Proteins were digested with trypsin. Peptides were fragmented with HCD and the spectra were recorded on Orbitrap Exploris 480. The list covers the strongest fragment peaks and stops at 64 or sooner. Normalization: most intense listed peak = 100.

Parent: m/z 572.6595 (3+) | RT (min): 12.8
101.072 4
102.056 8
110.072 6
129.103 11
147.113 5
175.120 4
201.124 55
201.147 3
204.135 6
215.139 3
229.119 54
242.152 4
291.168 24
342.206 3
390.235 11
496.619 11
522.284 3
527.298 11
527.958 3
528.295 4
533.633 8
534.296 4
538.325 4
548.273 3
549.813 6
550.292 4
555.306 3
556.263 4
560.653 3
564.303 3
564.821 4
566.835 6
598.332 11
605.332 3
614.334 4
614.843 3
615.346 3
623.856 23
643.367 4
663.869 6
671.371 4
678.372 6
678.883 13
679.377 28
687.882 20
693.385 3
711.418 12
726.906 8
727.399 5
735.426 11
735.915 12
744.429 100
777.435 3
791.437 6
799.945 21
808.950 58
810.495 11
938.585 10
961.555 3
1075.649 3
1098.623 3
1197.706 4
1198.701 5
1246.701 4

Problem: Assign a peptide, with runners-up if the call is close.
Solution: VELQNGHKVLAHVSGK, probability 99%

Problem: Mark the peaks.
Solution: [(101.072, "Imm-Q"), (102.056, "Imm-E"), (110.072, "Imm-H"), (129.103, "y1-H2O"), (147.113, "y1"), (201.124, "a2"), (204.135, "y2"), (229.119, "b2"), (242.152, "internal LQ"), (291.168, "y3"), (342.206, "b3"), (390.235, "y4"), (496.619, "y14^3"), (527.298, "y5"), (538.325, "y10^2"), (566.835, "y11^2"), (598.332, "y6"), (614.843, "y12-H2O^2"), (615.346, "y12-NH3^2"), (623.856, "y12^2"), (663.869, "b12^2"), (678.883, "y13-H2O^2"), (679.377, "y13-NH3^2"), (687.882, "y13^2"), (711.418, "y7"), (735.426, "y14-H2O^2"), (735.915, "y14-NH3^2"), (744.429, "y14^2"), (799.945, "y15-H2O^2"), (808.950, "y15^2"), (810.495, "y8"), (938.585, "y9"), (1075.649, "y10"), (1246.701, "y12")]